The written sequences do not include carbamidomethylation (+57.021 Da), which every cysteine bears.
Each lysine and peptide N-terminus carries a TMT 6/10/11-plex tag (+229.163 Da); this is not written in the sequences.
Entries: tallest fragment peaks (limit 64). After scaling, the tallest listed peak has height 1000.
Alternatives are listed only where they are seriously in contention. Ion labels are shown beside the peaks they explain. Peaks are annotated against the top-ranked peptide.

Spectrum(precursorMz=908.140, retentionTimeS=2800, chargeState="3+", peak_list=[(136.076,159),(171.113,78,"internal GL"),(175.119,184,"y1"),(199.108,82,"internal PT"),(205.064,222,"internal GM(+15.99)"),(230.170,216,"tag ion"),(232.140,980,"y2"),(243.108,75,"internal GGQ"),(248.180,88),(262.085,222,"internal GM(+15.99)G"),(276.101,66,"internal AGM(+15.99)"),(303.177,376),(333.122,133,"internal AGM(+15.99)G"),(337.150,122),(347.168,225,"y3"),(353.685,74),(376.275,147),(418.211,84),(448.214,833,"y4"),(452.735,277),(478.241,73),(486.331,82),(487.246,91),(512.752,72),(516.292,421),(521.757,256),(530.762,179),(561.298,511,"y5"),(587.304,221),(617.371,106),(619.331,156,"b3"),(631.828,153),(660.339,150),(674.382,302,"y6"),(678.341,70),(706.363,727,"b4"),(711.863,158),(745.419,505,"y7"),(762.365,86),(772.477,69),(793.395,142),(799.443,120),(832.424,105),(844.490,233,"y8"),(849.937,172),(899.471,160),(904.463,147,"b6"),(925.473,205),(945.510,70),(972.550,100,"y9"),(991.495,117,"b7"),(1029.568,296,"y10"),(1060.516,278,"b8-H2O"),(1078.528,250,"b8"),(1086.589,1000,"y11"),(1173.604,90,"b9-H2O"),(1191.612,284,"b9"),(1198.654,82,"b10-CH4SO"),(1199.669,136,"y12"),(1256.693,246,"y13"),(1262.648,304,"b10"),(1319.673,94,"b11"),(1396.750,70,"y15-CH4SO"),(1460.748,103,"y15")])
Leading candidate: EM(+15.99)LSPTSSIAGM(+15.99)GLGGQVALITDGR [99%]
Modifications: oxidation on M2 and oxidation on M12 | Formula: C111[13C]4H197N30[15N]O40S2 | Calculated monoisotopic mass: 2721.3880 Da | Share of listed intensity explained: 68% | Backbone bonds with an ion: 21 of 24 | Protein: Dihydroxy-acid dehydratase (ilvD, A0A6P1ZKK4) | Organism: Oceanidesulfovibrio marinus | Residues the ladder does not order: E1-L3, P5-T6

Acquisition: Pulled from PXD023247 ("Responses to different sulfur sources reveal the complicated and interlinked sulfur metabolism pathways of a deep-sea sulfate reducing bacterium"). The sample was obtained from Oceanidesulfovibrio marinus. The sample: run type: fraction series; strain: CS1; material: cells. The proteins underwent trypsin digestion. Spectra from Q Exactive Plus, fragmentation method HCD.